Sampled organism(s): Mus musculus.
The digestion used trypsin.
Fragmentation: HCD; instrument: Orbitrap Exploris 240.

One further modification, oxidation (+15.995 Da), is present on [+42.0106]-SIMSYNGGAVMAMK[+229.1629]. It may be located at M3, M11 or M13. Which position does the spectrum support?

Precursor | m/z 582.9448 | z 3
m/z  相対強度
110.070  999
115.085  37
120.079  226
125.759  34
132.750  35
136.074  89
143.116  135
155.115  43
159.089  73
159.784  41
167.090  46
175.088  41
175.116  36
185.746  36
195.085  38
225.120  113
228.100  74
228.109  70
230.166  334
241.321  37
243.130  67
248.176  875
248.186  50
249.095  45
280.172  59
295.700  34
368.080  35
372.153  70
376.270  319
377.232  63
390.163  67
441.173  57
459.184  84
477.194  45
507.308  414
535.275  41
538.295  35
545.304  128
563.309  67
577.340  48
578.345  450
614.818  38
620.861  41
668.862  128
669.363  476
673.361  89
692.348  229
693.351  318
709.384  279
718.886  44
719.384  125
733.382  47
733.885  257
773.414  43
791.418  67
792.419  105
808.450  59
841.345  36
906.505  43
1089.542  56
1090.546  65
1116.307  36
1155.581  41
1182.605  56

The fragment evidence, b3 at 390.163, y4 at 709.384 and y5 at 808.450, agrees with M3 but not with M11. Placement on M3 fits y2 at 507.308, y3 at 578.345 and y4 at 709.384; placement on M13 does not. The modification lies on M3, hence [+42.0106]-SIM[+15.9949]SYNGGAVMAMK[+229.1629].

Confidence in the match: 99%
Identified fragments:
m/z 376.270: y1
m/z 507.308: y2
m/z 578.345: y3
m/z 709.384: y4
m/z 808.450: y5
m/z 243.130: b2
m/z 390.163: b3
m/z 477.194: b4
m/z 791.418: y5-17
m/z 1090.546: y9-17
m/z 225.120: b2-18
m/z 372.153: b3-18
m/z 459.184: b4-18
m/z 136.074: immonium Y
m/z 230.166: tag ion